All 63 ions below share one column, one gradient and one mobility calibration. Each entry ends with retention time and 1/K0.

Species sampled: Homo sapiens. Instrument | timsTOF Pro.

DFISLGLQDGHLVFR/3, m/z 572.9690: 88.1 min, 1/K0 0.871
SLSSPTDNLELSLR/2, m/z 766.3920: 63.7 min, 1/K0 1.044
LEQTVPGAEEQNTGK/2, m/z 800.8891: 29.0 min, 1/K0 1.011
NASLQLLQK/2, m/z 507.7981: 42.5 min, 1/K0 0.850
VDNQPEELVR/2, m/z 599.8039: 34.6 min, 1/K0 0.887
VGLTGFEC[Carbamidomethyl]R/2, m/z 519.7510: 43.6 min, 1/K0 0.857
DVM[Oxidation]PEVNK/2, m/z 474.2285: 20.6 min, 1/K0 0.802
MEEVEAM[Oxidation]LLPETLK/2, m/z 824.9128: 69.9 min, 1/K0 1.072
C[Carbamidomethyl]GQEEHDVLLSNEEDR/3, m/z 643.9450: 34.1 min, 1/K0 0.867
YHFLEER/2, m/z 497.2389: 31.0 min, 1/K0 0.858
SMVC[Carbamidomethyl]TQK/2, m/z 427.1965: 7.3 min, 1/K0 0.765
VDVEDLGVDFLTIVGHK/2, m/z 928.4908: 100.5 min, 1/K0 1.215
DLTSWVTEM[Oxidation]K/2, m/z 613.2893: 61.8 min, 1/K0 0.917
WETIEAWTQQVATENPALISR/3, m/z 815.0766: 91.0 min, 1/K0 0.938
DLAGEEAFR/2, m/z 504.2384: 27.6 min, 1/K0 0.856
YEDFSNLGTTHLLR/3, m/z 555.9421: 58.8 min, 1/K0 0.863
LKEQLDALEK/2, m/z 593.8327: 34.3 min, 1/K0 0.916
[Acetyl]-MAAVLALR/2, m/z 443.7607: 61.9 min, 1/K0 0.821
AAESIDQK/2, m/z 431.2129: 5.6 min, 1/K0 0.775
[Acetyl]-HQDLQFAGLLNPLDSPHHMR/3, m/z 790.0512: 78.3 min, 1/K0 0.938
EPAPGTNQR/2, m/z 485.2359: 7.3 min, 1/K0 0.815
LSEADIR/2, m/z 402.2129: 27.5 min, 1/K0 0.787
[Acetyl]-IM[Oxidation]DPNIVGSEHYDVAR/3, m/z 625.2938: 43.8 min, 1/K0 0.887
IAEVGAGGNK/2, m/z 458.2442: 15.5 min, 1/K0 0.787
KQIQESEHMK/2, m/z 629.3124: 0.0 min, 1/K0 0.927
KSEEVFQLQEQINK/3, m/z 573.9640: 46.1 min, 1/K0 0.803
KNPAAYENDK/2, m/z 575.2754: 4.4 min, 1/K0 0.865
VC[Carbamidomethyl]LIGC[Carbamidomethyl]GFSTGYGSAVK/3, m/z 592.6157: 63.6 min, 1/K0 0.870
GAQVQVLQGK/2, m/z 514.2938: 28.9 min, 1/K0 0.847
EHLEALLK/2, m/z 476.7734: 36.7 min, 1/K0 0.840
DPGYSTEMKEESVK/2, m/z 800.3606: 31.4 min, 1/K0 1.045
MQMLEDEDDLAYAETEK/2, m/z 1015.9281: 62.7 min, 1/K0 1.172
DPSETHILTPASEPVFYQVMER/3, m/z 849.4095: 80.0 min, 1/K0 0.972
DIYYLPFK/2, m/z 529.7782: 74.5 min, 1/K0 0.859
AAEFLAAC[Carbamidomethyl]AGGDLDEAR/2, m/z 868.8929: 57.3 min, 1/K0 1.088
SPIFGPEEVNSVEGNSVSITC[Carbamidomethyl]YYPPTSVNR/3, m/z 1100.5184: 82.1 min, 1/K0 1.054
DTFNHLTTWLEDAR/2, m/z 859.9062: 75.0 min, 1/K0 1.105
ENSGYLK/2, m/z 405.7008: 13.9 min, 1/K0 0.768
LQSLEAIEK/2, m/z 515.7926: 40.2 min, 1/K0 0.842
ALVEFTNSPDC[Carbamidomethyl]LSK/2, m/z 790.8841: 56.3 min, 1/K0 1.049
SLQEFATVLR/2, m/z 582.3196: 63.5 min, 1/K0 0.893
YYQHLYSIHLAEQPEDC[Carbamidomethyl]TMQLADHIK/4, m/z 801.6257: 64.4 min, 1/K0 1.021
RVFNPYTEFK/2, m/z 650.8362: 44.4 min, 1/K0 0.967
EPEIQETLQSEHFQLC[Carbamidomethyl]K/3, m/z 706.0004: 59.9 min, 1/K0 0.906
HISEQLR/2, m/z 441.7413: 13.5 min, 1/K0 0.810
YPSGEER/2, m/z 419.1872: 9.4 min, 1/K0 0.769
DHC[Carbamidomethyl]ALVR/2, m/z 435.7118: 13.0 min, 1/K0 0.800
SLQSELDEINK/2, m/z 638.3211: 51.7 min, 1/K0 0.937
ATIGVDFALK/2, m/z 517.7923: 62.2 min, 1/K0 0.857
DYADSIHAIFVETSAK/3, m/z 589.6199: 72.2 min, 1/K0 0.866
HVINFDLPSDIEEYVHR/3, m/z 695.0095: 76.9 min, 1/K0 0.949
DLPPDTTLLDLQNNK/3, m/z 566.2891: 70.9 min, 1/K0 0.827
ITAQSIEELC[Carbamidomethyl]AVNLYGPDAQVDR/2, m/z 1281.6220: 79.7 min, 1/K0 1.307
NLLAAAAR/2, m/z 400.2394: 32.7 min, 1/K0 0.777
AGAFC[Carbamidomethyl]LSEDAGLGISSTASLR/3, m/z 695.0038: 75.4 min, 1/K0 0.969
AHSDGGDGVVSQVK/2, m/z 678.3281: 20.1 min, 1/K0 0.940
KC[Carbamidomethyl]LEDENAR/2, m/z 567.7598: 4.7 min, 1/K0 0.872
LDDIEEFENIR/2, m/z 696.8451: 64.4 min, 1/K0 0.991
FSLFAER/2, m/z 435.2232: 54.8 min, 1/K0 0.783
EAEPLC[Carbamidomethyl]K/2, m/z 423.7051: 16.1 min, 1/K0 0.771
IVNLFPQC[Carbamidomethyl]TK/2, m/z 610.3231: 54.3 min, 1/K0 0.917
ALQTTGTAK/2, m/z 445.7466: 4.7 min, 1/K0 0.790
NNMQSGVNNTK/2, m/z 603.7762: 8.3 min, 1/K0 0.890